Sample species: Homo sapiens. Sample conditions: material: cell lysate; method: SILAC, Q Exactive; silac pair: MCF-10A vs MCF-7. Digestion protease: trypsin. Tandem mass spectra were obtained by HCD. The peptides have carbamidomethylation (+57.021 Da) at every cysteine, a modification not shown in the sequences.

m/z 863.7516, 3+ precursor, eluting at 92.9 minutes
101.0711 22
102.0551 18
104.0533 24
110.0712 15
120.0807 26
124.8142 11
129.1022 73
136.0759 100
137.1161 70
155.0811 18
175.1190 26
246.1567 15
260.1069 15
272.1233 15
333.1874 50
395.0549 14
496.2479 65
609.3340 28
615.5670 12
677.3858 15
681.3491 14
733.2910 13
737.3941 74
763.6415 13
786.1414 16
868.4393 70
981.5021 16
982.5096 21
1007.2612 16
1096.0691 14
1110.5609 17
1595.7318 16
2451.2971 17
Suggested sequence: GVDLDQLLDMSYEQLMQLYSAR as its M+1 isotope [85%]
PTMs: none; Monoisotopic mass: 2587.2298 Da; Intensity explained: 67%; Source protein: Small ribosomal subunit protein uS19 (RPS15, P62841); Position in protein: 19-40; Taxon: Homo sapiens; Observed mass: 2588.233 Da (M+1 peak); Order not shown by the fragments: G1-D3, L4-Q14
Peak assignments: Q immonium = 101.0711, E immonium = 102.0551, M immonium = 104.0533, a(2) = 129.1022, Y immonium = 136.0759, y(1) = 175.1190, y(2) = 246.1567, internal-MQ = 260.1069, b(3) = 272.1233, y(3) = 333.1874, y(4) = 496.2479, y(5) = 609.3340, y(6) = 737.3941, y(7) = 868.4393, y(8) = 981.5021, y(8) isotope = 982.5096